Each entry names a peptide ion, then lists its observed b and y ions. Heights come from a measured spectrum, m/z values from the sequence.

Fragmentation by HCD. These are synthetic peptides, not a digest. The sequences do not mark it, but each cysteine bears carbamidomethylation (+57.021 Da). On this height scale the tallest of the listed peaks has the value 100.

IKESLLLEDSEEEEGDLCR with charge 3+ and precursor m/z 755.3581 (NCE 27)
  175.119 12 y1
  242.186 7 b2
  310.645 2 y5(2+)
  335.150 23 y2
  371.229 4 b3
  375.166 4 y6(2+)
  439.687 2 y7(2+)
  448.234 26 y3
  458.261 8 b4
  504.209 2 y8(2+)
  521.295 5 b9(2+)
  563.261 17 y4
  564.811 4 b10(2+)
  571.345 21 b5
  612.246 2 y10(2+)
  620.282 100 y5
  629.332 5 b11(2+)
  669.759 2 y11(2+)
  684.429 42 b6
  693.854 10 b12(2+)
  734.281 5 y12(2+)
  749.325 77 y6
  758.375 8 b13(2+)
  790.823 9 y13(2+)
  797.513 30 b7
  822.896 4 b14(2+)
  847.365 4 y14(2+)
  878.367 54 y7
  908.920 4 b16(2+)
  926.556 14 b8
  1007.410 38 y8
  1041.583 12 b9
  1045.478 1 b18(2+)
  1075.992 2 y18(2+)
  1128.615 6 b10
  1136.452 11 y9
  1223.484 8 y10
  1257.657 10 b11
  1338.511 10 y11
  1386.700 6 b12
  1467.554 5 y12
  1515.742 3 b13
  1580.638 1 y13

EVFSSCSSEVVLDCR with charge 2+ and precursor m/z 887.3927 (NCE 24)
  175.119 10 y1
  229.118 52 b2
  335.150 50 y2
  376.187 17 b3
  450.177 58 y3
  463.219 9 b4
  550.251 3 b5
  563.261 100 y4
  612.771 6 y10(2+)
  656.287 9 y11(2+)
  662.329 76 y5
  699.803 5 y12(2+)
  710.281 5 b6
  761.397 36 y6
  773.337 72 y13(2+)
  884.345 9 b8
  890.440 26 y7
  977.472 45 y8
  1013.388 10 b9
  1064.504 66 y9
  1112.456 17 b10
  1211.525 16 b11
  1224.535 56 y10
  1311.567 58 y11
  1324.609 5 b12
  1398.599 68 y12
  1545.667 17 y13

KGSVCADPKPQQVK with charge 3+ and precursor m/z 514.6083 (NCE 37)
  147.113 8 y1
  186.124 2 b2
  246.181 3 y2
  273.156 2 b3
  300.179 6 y5(2+)
  364.227 5 y6(2+)
  372.224 7 b4
  374.240 8 y3
  412.753 20 y7(2+)
  502.298 3 y4
  532.255 3 b5
  585.800 3 y10(2+)
  599.351 100 y5
  603.292 4 b6
  707.361 2 y13(2+)
  718.319 42 b7
  727.446 5 y6
  824.499 10 y7

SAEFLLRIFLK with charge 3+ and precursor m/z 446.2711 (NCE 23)
  147.113 2 y1
  159.076 19 b2
  288.119 2 b3
  338.729 1 y5(2+)
  395.271 2 y6(2+)
  451.813 4 y7(2+)
  525.347 25 y8(2+)
  589.868 100 y9(2+)
  625.387 18 y10(2+)